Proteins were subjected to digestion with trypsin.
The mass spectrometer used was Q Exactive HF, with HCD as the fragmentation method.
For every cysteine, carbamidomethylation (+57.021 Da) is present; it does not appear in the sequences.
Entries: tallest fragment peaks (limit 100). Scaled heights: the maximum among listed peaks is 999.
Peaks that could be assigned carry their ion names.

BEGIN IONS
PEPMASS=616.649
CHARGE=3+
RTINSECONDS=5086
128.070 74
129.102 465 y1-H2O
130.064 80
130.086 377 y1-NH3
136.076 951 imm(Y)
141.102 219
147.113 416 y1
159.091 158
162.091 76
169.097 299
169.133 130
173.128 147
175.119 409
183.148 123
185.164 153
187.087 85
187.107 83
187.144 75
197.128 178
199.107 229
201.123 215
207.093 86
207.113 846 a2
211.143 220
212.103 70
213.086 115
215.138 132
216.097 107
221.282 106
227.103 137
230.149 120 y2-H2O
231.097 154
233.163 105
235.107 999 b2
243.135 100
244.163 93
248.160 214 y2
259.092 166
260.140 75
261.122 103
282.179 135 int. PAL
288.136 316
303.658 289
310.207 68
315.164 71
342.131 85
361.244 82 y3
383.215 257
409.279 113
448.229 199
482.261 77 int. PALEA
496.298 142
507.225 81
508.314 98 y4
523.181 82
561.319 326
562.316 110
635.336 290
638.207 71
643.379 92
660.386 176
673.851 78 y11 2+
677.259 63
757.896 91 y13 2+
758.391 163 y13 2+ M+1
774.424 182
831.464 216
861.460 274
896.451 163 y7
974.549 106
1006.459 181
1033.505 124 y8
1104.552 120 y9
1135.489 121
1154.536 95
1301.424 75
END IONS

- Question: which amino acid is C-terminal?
  Lysine (K).

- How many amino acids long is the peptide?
  16 amino acid residues.

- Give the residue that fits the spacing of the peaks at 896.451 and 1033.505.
  The difference is 137.054, which corresponds to histidine (H), residue mass 137.059.

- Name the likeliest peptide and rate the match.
  YAVPALEAHCVEFLTK
Match confidence: 99%
Next best: -

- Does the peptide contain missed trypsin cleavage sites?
  Zero.